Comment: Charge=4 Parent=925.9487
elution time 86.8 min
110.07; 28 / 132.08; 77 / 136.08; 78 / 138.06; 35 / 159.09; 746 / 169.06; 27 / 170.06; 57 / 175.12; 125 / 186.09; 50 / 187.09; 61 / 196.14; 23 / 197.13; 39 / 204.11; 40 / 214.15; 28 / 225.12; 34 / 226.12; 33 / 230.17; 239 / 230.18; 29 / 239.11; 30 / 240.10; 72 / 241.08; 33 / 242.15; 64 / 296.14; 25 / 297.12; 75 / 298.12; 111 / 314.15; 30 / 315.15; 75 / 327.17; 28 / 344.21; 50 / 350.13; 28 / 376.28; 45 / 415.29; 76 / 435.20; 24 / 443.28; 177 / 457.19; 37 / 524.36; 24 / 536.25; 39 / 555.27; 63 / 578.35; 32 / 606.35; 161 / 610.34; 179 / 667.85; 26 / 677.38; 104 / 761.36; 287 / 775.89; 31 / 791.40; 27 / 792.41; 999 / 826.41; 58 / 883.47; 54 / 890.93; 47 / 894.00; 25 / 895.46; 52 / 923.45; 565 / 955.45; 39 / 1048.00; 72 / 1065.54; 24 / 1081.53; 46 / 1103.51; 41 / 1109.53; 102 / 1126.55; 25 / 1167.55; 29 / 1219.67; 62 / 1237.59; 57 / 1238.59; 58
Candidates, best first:
1) (tmt)-GGVYADMWQLQQGQEETSEDTK(tmt)PQTMER, probability 0.99
Modifications: a TMT 6/10/11-plex tag on the N-terminus and a TMT 6/10/11-plex tag on K22
Monoisotopic mass: 3699.7551 Da
Precursor mass error: +2.9 ppm
Cleavages seen: 19 of 27
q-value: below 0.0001
Source protein: ATP-binding cassette sub-family B member 6 (ABCB6, Q9NP58)
Taxon: Homo sapiens
Neutral mass: 3699.766 Da
Matched peaks: 792.41 = b6, 159.09 = imm(W), 923.45 = b7, 761.36 = y6, 230.17 = whole tag, 610.34 = y8++, 443.28 = b3, 606.35 = b4, 175.12 = y1, 677.38 = b5, 1109.53 = b8, 136.08 = imm(Y), 415.29 = a3, 315.15 = WQ internal, 1048.00 = y16++, 242.15 = QL internal, 1219.67 = y8, 1238.59 = b9 isotope, 826.41 = y12++, 1237.59 = b9, 895.46 = a7, 186.09 = QG internal, 344.21 = b2, 890.93 = y13++, 1081.53 = a8, 1103.51 = y17-NH3++, 955.45 = y14++, 536.25 = y4, 226.12 = PQ internal, 578.35 = a4, 775.89 = y11++, 314.15 = QQG internal, 1167.55 = y18-NH3++, 350.13 = YAD internal, 214.15 = QL-CO internal, 327.17 = PQT internal, 667.85 = y9++, 435.20 = y3

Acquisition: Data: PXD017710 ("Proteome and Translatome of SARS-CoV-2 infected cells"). Origin (species): Homo sapiens. Experimental condition: run type: fraction series; material: cells; fraction: 3. Protease used: trypsin. Mass spectrometer Q Exactive HF, fragmentation HCD.